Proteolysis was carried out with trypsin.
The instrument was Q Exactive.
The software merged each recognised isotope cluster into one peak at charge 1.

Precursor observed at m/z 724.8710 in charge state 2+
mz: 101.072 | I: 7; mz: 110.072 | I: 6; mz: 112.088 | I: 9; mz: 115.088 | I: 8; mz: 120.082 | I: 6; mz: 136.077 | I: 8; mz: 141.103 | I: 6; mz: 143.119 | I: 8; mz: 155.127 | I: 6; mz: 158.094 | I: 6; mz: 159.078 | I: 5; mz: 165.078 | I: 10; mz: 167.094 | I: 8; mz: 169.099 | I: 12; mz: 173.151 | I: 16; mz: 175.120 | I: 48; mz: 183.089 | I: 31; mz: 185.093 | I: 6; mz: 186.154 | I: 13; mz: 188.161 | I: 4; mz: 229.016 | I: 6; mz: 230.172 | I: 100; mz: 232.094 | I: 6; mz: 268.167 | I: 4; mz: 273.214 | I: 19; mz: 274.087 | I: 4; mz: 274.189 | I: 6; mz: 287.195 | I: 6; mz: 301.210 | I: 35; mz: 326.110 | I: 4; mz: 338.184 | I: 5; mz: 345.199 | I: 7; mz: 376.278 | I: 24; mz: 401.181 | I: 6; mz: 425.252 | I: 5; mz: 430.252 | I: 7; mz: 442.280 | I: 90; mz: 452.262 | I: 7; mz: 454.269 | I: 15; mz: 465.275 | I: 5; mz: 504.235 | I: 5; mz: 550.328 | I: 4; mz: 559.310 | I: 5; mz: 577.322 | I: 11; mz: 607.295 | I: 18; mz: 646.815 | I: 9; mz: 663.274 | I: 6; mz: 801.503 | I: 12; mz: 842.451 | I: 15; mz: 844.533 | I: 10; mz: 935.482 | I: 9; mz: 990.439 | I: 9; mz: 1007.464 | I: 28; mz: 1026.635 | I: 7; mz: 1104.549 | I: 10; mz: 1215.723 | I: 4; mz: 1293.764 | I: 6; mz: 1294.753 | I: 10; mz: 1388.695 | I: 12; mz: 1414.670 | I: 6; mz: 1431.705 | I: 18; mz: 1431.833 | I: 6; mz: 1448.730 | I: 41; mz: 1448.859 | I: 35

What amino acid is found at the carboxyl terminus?
Arginine, written R.

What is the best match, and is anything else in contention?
{"[TMT6plex]-DFDERDPAVR": 0.98}

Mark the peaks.
230.172,whole tag
442.280,y4
175.120,y1
1007.464,b6
607.295,b3
842.451,y7
1104.549,y9
990.439,b6-NH3
112.088,R-NH3 immonium
345.199,b1
120.082,F immonium
274.189,y2
401.181,int DER
158.094,y1-NH3
425.252,y4-NH3
504.235,b6++
268.167,int PAV